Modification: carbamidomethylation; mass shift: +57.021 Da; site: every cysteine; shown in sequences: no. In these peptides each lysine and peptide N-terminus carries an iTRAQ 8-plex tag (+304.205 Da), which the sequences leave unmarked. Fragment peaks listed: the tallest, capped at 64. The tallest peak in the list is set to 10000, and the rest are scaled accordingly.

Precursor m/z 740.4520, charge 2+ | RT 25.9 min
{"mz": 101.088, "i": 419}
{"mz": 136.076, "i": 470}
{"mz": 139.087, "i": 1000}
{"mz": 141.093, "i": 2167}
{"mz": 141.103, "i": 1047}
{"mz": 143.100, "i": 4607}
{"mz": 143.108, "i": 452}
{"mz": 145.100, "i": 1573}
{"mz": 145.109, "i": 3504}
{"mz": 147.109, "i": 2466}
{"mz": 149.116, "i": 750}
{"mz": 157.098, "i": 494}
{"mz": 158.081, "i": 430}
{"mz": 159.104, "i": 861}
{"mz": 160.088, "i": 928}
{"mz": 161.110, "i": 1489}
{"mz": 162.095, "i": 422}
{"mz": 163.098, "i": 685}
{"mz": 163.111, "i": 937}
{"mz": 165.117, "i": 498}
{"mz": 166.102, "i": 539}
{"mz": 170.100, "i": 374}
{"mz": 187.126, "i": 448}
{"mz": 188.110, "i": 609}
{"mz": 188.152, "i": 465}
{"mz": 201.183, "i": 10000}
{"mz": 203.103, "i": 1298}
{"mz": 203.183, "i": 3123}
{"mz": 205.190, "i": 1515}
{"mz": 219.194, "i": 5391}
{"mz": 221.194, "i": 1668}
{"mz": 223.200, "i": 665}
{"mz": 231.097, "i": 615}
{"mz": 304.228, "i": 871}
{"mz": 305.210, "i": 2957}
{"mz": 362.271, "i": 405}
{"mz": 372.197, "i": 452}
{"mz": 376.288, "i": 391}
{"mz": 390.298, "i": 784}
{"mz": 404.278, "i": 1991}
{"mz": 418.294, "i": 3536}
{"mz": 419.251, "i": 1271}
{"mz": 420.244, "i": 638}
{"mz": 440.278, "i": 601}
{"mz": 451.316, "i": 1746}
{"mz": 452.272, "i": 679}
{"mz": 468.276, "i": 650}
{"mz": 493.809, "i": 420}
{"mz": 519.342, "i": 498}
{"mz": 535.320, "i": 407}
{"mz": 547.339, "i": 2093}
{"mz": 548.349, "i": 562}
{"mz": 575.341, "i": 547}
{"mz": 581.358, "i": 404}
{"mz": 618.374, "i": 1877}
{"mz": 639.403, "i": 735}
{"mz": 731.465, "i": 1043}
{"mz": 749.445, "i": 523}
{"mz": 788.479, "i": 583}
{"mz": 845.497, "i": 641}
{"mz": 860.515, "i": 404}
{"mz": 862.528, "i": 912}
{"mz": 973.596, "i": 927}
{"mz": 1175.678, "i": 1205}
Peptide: LEALGGKPS
Assignment confidence: 99%
Other candidates: none
PTMs: only the fixed ones | Elemental formula: C52[13C]14H114N16[15N]2O19 | Cleavages seen: 7 of 8 | Source protein: Ribose-5-phosphate isomerase A (rpiA, B0JM55) | Organism: Microcystis aeruginosa | Precursor neutral mass: 1478.889 Da | Cleavage: one end was not made by the enzyme | Stretches of unproven order: P8-S9
Marked peaks: 203.103 -> y2; 305.210 -> intact tag; 390.298 -> a1; 418.294 -> b1; 519.342 -> a2; 547.339 -> b2; 618.374 -> b3; 639.403 -> b7^2; 731.465 -> b4; 749.445 -> y5; 788.479 -> b5; 845.497 -> b6; 862.528 -> y6

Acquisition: Source organism: Microcystis aeruginosa. Sample conditions: strain: FACHB-905; material: cells; medium: BG-11 with varied phosphorus; time: 7 days; mixed conditions: phosphorus 5.4 mg/L (2 replicates), 0.054 mg/L (3 replicates), 0 mg/L (3 replicates); fraction: SCX fraction 7. Protease: trypsin. The mass spectrometer used was Q Exactive HF, with HCD as the fragmentation method.